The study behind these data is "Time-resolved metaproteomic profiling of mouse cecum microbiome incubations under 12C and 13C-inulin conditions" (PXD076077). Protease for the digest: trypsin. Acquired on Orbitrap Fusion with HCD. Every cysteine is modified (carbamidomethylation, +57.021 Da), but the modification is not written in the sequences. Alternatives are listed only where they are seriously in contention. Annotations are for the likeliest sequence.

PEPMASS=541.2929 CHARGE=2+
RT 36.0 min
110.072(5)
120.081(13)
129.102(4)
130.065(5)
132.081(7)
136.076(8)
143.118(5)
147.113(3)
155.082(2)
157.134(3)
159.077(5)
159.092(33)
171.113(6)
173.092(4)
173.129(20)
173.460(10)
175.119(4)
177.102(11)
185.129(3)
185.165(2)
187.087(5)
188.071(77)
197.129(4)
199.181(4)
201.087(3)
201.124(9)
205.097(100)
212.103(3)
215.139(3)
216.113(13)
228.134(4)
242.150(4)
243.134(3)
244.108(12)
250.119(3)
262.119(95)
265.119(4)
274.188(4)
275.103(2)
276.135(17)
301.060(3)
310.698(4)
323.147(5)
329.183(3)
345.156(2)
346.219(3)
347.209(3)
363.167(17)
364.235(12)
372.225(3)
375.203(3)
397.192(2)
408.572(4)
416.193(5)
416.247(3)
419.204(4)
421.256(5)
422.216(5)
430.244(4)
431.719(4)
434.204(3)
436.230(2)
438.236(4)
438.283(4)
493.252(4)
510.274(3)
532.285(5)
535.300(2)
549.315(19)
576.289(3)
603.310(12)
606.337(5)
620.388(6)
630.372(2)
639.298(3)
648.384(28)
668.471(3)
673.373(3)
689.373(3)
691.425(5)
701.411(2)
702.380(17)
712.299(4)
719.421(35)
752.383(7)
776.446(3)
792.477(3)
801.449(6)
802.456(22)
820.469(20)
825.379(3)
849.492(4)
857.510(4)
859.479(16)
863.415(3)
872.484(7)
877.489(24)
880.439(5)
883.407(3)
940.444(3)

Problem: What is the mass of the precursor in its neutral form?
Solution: Taking the proton mass 1.00728 off the m/z and then multiplying by 2 gives 1080.571 Da.

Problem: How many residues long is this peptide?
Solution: It contains 10 residues.

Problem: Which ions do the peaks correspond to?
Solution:
110.072  imm H
143.118  int VA-28
155.082  int AT-18
159.077  int TG
159.092  imm W
171.113  int VA
173.092  int AT
187.087  y1-18
199.181  a2
205.097  y1
228.134  int QV
244.108  y2-18
262.119  y2
323.147  int HGQ
329.183  int VATG
345.156  y3-18
363.167  y3
364.235  b3
416.193  y4-18
419.204  y8-18^2+
421.256  b4
422.216  int HGQV
430.244  b9-18^2+
434.204  y4
436.230  int LHGQ
532.285  p-18^2+
549.315  b5
620.388  a6
630.372  b6-18
648.384  b6
691.425  a7
701.411  b7-18
719.421  b7
792.477  a8
802.456  b8-18
820.469  b8
849.492  a9
859.479  b9-18
877.489  b9

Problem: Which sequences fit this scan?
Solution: {"LLHGQVATGW": "high"}

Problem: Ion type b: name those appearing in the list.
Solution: b3, b4, b5, b6, b7, b8 and b9.

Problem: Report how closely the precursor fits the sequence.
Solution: The calculated m/z is 541.2931, so the error is -0.4 ppm.

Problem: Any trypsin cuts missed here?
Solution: Zero.